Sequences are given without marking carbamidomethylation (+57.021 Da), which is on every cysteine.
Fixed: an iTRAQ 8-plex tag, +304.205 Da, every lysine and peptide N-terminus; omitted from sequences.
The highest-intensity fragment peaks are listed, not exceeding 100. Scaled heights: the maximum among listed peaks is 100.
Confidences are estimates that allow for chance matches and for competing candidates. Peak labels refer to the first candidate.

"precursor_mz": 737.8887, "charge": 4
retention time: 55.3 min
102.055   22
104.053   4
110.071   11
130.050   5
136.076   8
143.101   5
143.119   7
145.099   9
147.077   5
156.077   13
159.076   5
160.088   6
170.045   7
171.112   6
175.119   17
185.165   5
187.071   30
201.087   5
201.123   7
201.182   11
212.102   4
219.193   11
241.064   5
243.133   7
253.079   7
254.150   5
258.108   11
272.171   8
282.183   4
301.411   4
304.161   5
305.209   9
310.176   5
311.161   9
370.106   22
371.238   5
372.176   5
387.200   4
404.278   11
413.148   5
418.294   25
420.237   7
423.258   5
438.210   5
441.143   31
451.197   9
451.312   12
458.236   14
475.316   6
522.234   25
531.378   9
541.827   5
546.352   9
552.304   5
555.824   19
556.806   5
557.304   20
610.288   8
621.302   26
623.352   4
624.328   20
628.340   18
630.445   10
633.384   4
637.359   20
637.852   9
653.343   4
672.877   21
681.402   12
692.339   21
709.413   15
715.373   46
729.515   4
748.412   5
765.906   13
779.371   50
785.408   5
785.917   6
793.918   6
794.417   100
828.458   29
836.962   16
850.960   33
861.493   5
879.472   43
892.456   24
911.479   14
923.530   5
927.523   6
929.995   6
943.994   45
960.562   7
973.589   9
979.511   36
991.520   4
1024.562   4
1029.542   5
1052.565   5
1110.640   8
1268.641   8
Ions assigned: {"102.055": "imm. E", "104.053": "imm. M", "110.071": "imm. H", "136.076": "imm. Y", "143.119": "int. GI-28", "159.076": "int. SA", "171.112": "int. GI", "175.119": "y1", "187.071": "int. EG", "201.087": "int. AE", "201.123": "int. LS", "258.108": "int. AEG", "304.161": "y2", "387.200": "y3-64", "418.294": "b1", "451.197": "y3", "458.236": "y4-64", "522.234": "y4", "531.378": "b2", "555.824": "b7^2", "557.304": "y5-64", "621.302": "y5", "628.340": "y6-64", "630.445": "b3", "637.359": "b8^2", "672.877": "b9^2", "692.339": "y6", "715.373": "y7-64", "729.515": "b4", "765.906": "b11^2", "779.371": "y7", "785.408": "b12-18^2", "785.917": "b12-18^2 isotope", "794.417": "b12^2", "828.458": "y8-64", "850.960": "b13^2", "879.472": "b14^2", "892.456": "y8", "927.523": "y9-64", "943.994": "b15^2", "973.589": "b6", "979.511": "b16^2", "991.520": "y9", "1110.640": "b7"}
Top hit: IIVVEDHYAEGGIGEAVLSAVAM[Oxidation]ER (secure, 99%)
Mods: oxidation on M23
Monoisotopic mass: 2947.5268 Da
Share of listed intensity explained: 65%
Bond coverage: 22 of 24
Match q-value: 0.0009
From protein: transketolase (C7M84_021151, A0A423SA92)
Measured neutral mass: 2947.526 Da
Order taken from the database: E5-D6, E10-G11

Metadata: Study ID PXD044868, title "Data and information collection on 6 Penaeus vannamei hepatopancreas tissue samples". The sample was taken from Penaeus vannamei. Sample conditions: material: hepatopancreas; treatment: white spot syndrome virus infection; time: 12 h post infection. Enzyme used for proteolysis: trypsin. Instrument for these spectra: Q Exactive HF.